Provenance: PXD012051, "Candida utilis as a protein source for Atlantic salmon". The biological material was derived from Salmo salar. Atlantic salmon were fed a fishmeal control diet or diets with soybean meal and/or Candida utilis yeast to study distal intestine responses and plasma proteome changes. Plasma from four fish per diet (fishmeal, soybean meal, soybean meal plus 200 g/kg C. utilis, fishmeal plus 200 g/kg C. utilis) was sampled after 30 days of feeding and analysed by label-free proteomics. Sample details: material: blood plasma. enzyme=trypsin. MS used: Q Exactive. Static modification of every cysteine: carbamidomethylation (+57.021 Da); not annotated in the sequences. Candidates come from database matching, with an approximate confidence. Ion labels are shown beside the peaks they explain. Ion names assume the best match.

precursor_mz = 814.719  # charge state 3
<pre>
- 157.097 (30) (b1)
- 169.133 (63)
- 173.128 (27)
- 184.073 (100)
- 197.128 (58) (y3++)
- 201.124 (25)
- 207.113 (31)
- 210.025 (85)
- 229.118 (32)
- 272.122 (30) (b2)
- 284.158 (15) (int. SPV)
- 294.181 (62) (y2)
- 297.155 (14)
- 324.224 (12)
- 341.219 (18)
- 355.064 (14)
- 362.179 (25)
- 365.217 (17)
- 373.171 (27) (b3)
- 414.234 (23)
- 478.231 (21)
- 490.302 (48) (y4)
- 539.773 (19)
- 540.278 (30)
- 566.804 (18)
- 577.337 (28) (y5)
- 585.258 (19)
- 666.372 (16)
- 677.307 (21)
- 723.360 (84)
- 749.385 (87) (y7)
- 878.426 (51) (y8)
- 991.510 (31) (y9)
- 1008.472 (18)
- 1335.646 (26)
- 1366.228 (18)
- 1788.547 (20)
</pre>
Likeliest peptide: [Carbamyl]-IDTPVYTTDMAAELEGDSPVFK
Estimated probability: 35%
Observed mass: 2441.135 Da